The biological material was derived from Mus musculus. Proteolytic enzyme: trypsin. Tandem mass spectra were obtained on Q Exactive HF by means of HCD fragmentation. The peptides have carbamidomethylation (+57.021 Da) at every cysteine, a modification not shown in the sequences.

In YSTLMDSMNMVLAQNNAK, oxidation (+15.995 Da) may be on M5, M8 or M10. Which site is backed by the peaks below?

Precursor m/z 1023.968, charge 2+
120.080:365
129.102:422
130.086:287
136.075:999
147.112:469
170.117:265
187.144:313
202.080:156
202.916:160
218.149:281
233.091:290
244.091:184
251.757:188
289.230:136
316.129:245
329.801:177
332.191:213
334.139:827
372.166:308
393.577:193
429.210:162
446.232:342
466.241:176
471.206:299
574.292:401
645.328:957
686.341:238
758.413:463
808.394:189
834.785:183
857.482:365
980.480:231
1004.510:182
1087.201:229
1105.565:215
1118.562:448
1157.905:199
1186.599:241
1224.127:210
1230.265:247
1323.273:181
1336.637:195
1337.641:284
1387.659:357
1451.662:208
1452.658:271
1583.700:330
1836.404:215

Ion evidence (y9 at 1004.510 and y10 at 1118.562) fits M10, not M8. Ion(s) y10 at 1118.562, y12 at 1336.637 and y13 at 1451.662: match for M10, no match for M5. Modification site M10, peptide YSTLMDSMNM[Oxidation]VLAQNNAK.

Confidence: 0.99
Peak assignments:
immonium Y	136.08
y6	645.33
b3-H2O	334.14
y1	147.11
y7	758.41
y10	1118.56
y1-H2O	129.10
y5	574.29
y8	857.48
y13-CH4SO	1387.66
y4	446.23
b14-H2O	1583.70
b2-H2O	233.09
y1-NH3	130.09
y12 iso1	1337.64
y2	218.15
y13 iso1	1452.66
y3	332.19
y13	1451.66
y12	1336.64
y9	1004.51
y4-NH3	429.21